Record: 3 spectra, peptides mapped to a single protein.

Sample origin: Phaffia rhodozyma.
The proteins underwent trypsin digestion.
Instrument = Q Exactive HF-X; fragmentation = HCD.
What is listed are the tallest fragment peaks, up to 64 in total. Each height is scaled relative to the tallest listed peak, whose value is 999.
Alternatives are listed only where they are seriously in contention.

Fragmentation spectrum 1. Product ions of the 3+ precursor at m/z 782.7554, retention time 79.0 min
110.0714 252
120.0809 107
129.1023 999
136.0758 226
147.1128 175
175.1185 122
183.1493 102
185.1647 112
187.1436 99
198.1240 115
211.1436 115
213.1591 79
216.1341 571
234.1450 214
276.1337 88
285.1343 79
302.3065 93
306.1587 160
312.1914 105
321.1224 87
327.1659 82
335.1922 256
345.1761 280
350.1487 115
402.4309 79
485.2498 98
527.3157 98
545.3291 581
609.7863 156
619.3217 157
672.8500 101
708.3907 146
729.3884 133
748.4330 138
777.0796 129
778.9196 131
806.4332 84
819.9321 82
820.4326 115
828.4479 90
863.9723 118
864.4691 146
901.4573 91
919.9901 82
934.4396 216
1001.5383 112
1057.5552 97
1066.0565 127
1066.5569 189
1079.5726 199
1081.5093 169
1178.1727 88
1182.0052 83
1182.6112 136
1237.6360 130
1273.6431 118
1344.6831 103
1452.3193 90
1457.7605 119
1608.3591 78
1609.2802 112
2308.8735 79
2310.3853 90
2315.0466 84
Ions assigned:
129.1023 y1-H2O
545.3291 y5
216.1341 b2
345.1761 b3
335.1922 y3
110.0714 imm(H)
136.0758 imm(Y)
234.1450 y2
1079.5726 y10
1066.5569 y20++ iso1
147.1128 y1
864.4691 y17++ iso1
708.3907 y6
729.3884 y14++
778.9196 y15++
777.0796 parent-NH3+++
1066.0565 y20++
1457.7605 y14
1273.6431 y12
863.9723 y17++
211.1436 PL internal
820.4326 b16++ iso1
198.1240 b2-H2O
1001.5383 y19++
185.1647 VL-CO internal
120.0809 imm(F)
312.1914 PLT internal
1344.6831 y13
183.1493 PL-CO internal
672.8500 y13++
527.3157 y5-H2O
1057.5552 y20-NH3++
901.4573 b17++
828.4479 y16++
276.1337 FQ internal
327.1659 b3-H2O
819.9321 b16++
213.1591 VL internal
Matches:
1. SKEFQAVVLAGHGSNLYPLTSK: confident, 99%

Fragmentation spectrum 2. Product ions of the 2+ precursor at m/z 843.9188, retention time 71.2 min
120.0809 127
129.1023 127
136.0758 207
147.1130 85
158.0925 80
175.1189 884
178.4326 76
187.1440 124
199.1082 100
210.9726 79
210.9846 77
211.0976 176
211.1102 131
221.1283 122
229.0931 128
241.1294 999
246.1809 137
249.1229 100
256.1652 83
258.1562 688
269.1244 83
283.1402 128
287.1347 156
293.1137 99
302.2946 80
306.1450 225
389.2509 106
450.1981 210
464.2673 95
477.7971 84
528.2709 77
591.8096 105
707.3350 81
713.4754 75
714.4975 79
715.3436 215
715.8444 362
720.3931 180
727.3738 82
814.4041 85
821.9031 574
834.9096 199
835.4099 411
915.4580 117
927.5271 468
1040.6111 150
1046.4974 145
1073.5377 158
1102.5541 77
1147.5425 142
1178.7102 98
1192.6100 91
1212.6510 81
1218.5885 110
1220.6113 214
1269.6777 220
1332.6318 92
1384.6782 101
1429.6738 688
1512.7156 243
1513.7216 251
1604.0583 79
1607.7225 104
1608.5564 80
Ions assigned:
241.1294 b2-NH3
175.1189 y1
258.1562 b2
1429.6738 y12
835.4099 parent-NH3++
715.8444 y12++ iso1
1513.7216 b13 iso1
1512.7156 b13
715.3436 y12++
1220.6113 b11
450.1981 y3-NH3
136.0758 imm(Y)
834.9096 parent-H2O++
1073.5377 b10
287.1347 y2-NH3
1046.4974 y8
1147.5425 y9
283.1402 PNA internal
120.0809 imm(F)
915.4580 y7
1218.5885 y10
293.1137 YE internal
1332.6318 y11
1192.6100 a11
814.4041 y6
727.3738 y5
158.0925 y1-NH3
528.2709 b10-H2O++
Matches:
1. TRPNATMTSLFYER: confident, 99%

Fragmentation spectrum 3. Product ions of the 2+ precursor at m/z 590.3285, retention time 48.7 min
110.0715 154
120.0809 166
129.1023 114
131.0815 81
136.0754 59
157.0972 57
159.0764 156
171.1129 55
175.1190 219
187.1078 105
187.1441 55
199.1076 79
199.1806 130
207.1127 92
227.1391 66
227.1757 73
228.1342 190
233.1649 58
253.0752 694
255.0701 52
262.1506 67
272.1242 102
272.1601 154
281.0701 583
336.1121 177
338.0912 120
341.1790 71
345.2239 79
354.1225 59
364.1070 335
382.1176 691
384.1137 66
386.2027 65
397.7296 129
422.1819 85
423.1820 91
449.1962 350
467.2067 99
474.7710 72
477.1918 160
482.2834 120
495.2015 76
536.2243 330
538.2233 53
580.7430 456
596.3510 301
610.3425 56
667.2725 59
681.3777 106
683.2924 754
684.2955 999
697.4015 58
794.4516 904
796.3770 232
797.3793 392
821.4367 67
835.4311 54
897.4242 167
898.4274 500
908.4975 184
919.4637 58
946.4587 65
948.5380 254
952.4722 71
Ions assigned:
794.4516 y7
596.3510 y5
175.1190 y1
908.4975 y8
159.0764 b2
272.1601 b3
397.7296 y7++
131.0815 a2
386.2027 b4
697.4015 y6
Matches:
1. SALNPTPNPLR: confident, 99%
Probable co-eluting peptide: VGDFGDKTPGLAQHGIR, 3+, precursor 589.98. Ions: b2 157.0972, b3 272.1242, y3 345.2239, y4 482.2834, y5 610.3425, y6 681.3777, y9 948.5380

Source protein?
Translation initiation factor eIF2B subunit gamma (A0A0F7SZ34).

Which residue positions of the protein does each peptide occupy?
SKEFQAVVLAGHGSNLYPLTSK (9-30), TRPNATMTSLFYER (175-188), SALNPTPNPLR (290-300).

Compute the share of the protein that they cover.
Residue count: 47 covered of 528 total (9%).